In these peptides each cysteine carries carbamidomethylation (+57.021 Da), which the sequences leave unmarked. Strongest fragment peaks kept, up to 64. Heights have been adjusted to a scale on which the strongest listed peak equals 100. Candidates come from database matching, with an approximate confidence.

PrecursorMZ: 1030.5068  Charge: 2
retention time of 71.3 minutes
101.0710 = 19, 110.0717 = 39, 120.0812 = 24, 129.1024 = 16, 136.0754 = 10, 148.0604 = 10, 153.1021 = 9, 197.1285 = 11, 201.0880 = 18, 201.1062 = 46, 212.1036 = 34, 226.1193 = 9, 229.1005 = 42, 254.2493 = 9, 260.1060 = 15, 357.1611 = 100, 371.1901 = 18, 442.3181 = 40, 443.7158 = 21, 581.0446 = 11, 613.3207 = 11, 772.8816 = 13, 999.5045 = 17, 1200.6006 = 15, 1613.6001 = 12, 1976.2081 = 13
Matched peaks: 110.0717 immonium H; 120.0812 immonium F; 101.0710 immonium Q; 201.0880 b2; 371.1901 y3-18; 148.0604 y1
Top hit: AEPNKDFFHIIMPMQIE
Reliability: 0.60

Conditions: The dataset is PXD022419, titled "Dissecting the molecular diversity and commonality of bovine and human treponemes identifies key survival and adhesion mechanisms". Sample conditions: material: cell pellet. Cleavage enzyme: trypsin. Acquired on Q Exactive.